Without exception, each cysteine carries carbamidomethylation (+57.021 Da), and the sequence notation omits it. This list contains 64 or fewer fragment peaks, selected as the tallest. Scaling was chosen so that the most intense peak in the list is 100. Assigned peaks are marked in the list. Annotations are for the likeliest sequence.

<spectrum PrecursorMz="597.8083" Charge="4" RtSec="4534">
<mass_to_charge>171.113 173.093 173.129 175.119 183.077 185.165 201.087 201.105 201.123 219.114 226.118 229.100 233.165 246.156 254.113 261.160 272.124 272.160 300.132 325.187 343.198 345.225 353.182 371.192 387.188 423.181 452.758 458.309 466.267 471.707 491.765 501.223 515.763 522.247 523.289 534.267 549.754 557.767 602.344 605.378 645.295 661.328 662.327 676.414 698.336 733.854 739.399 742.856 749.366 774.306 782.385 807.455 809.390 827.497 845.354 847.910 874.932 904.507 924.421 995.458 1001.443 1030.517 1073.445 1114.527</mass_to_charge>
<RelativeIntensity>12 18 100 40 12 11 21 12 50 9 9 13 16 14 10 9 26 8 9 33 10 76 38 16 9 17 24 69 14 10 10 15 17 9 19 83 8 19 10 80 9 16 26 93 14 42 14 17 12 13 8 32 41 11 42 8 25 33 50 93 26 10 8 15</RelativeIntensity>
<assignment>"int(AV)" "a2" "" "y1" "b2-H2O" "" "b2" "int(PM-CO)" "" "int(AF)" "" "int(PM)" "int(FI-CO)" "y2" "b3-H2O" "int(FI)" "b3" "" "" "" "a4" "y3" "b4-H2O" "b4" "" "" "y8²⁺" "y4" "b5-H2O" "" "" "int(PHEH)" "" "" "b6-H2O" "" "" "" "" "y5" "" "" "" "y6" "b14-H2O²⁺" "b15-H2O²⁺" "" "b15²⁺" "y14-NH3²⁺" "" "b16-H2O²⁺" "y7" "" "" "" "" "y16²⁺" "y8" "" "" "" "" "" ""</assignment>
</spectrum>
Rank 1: EAAVIGVPHEHSGEAPMAFIVAR, secure, 99%
Formula: C106H166N30O31S | Calculated monoisotopic mass: 2387.2056 Da | Precursor error: -0.6 ppm | Matched intensity: 52% | From protein: Long-chain-fatty-acid--CoA ligase (EHO51_02030, A0A3G8M2T1) | Location: 493-515 | Neutral mass: 2387.204 Da
Probable second peptide in the scan: SLADFQPFDR [z=2] - b2 201.123, b3 272.160, b4 387.188, y4 534.267, y5 662.327, y6 809.390, y7 924.421, y8 995.458

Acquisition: The sample analysed here came from Methylocystis hydrogenophila. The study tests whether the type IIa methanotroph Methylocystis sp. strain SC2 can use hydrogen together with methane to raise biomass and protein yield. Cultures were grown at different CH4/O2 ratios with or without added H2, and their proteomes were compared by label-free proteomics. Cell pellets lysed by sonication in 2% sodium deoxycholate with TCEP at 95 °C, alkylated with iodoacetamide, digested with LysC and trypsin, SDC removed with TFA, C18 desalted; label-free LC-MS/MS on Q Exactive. Sample details: strain: SC2; material: cells. The digestion used trypsin. Spectra from Q Exactive.